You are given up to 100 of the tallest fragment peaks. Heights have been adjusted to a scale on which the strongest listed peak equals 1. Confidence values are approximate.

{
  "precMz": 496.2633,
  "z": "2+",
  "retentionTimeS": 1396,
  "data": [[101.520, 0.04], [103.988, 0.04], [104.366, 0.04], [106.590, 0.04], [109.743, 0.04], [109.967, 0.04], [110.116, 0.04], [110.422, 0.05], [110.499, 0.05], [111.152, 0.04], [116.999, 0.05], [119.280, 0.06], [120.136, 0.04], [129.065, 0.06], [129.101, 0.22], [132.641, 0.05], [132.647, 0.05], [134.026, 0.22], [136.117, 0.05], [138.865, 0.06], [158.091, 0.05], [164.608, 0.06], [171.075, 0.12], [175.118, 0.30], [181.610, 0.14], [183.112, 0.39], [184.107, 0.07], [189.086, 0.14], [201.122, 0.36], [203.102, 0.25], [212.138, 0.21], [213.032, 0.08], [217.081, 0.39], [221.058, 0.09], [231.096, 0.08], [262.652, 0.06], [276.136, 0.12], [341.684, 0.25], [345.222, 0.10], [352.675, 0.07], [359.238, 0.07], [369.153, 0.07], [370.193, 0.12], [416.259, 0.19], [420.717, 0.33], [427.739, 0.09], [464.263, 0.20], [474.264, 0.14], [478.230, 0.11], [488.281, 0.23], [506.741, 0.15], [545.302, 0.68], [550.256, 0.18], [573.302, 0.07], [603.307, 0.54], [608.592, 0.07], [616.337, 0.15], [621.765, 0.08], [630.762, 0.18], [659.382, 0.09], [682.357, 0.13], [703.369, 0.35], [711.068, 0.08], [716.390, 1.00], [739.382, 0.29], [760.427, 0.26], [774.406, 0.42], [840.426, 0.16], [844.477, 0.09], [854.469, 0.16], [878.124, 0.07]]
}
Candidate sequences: {"M[+15.9949]KLDEIAR": 0.99}
Precursor mass error: -4.8 ppm
Share of listed intensity explained: 25%
Measured neutral mass: 990.512 Da
Order taken from the database: I6-A7
Fragment annotation: y6 = 716.390; y5 = 603.307; y1 = 175.118; y4 = 488.281; b2-64 = 212.138; p-64^2+ = 464.263; b2 = 276.136; y7 = 844.477; y3 = 359.238; y1-17 = 158.091

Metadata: Digestion: trypsin. Fragmentation: HCD; instrument: Orbitrap Fusion Lumos.